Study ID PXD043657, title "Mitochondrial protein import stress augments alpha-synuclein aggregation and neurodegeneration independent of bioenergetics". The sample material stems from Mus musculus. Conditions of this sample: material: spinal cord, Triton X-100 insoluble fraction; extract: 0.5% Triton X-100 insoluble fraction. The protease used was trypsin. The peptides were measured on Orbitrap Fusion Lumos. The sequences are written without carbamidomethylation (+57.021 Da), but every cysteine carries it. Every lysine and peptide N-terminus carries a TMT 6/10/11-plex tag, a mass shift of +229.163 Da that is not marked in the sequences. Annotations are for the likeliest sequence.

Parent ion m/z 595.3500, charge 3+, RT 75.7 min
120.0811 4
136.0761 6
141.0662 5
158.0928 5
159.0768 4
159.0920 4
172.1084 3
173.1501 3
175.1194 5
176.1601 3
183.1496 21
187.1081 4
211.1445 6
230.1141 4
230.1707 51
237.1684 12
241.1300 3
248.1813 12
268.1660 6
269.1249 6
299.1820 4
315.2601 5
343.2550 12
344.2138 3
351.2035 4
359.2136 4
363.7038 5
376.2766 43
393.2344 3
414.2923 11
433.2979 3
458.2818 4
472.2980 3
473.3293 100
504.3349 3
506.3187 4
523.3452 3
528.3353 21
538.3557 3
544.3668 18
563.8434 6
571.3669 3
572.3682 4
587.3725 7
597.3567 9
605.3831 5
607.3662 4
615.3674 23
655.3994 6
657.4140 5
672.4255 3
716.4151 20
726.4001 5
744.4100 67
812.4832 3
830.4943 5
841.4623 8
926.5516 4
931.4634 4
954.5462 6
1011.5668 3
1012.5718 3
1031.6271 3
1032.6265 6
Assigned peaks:
mz,ion
376.2766,y(1)
473.3293,y(2)
237.1684,y(2)^2
544.3668,y(3)
672.4255,y(4)
830.4943,y(6)
472.2980,y(7)^2
343.2550,b(1)
414.2923,b(2)
528.3353,b(3)
615.3674,b(4)
744.4100,b(5)
841.4623,b(6)
954.5462,b(7)
1011.5668,b(8)
655.3994,y(4)-NH3
812.4832,y(6)-H2O
926.5516,y(7)-NH3
597.3567,b(4)-H2O
726.4001,b(5)-H2O
315.2601,a(1)
587.3725,a(4)
716.4151,a(5)
141.0662,internal GT-H2O
159.0768,internal GT
183.1496,internal PI-CO
211.1445,internal PI
230.1141,internal TQ
268.1660,internal PIG
230.1707,whole tag
1012.5718,b(8) M+1
Interpretation: LANSEPIGTQAPK (secure)
PTMs: only the fixed ones; Calculated mass: 1783.0245 Da; Mass error: +2.0 ppm; Intensity explained: 78%; Bond coverage: 12 of 12; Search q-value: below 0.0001; Precursor neutral mass: 1783.028 Da; Residues the ladder does not order: none